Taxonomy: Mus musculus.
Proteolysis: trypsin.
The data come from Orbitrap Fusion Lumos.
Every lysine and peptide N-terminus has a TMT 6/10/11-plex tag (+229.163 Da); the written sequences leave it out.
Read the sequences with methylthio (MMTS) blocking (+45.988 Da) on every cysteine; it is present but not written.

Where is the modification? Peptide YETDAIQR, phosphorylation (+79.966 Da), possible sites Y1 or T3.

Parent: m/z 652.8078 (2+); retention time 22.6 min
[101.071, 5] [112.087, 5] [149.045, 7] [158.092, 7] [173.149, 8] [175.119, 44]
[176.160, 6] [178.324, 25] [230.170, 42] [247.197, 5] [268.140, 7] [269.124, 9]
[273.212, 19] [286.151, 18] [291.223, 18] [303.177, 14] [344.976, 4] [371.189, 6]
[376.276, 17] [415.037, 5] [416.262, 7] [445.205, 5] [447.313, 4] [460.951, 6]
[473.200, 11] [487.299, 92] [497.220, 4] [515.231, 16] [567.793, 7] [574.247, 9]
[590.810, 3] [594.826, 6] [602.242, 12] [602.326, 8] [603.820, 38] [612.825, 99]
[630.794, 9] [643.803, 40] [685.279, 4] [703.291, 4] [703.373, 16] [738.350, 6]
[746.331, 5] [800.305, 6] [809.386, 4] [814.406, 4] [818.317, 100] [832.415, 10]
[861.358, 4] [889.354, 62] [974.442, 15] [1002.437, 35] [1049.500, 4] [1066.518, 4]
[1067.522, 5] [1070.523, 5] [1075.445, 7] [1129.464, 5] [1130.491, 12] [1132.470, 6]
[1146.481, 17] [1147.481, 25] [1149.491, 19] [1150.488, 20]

Y1 is the modified position, so the peptide reads Y(+79.97)ETDAIQR. When tested against b1 at 473.200, b2 at 602.242 and y6 at 703.373, the placement at Y1 holds and the placement at T3 does not.

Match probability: 0.99
Fragment assignments:
101.071,imm(Q)
112.087,imm(R-NH3)
158.092,y1-NH3
175.119,y1
230.170,cleaved tag
286.151,y2-NH3
303.177,y2
416.262,y3
445.205,a1
473.200,b1
487.299,y4
574.247,a2
602.242,b2
602.326,y5
603.820,precursor-H3PO4²⁺
643.803,precursor-H2O²⁺
685.279,b3-H2O
703.291,b3
703.373,y6
800.305,b4-H2O
814.406,y7-H2O
818.317,b4
832.415,y7
861.358,a5
889.354,b5
974.442,a6
1002.437,b6
1130.491,b7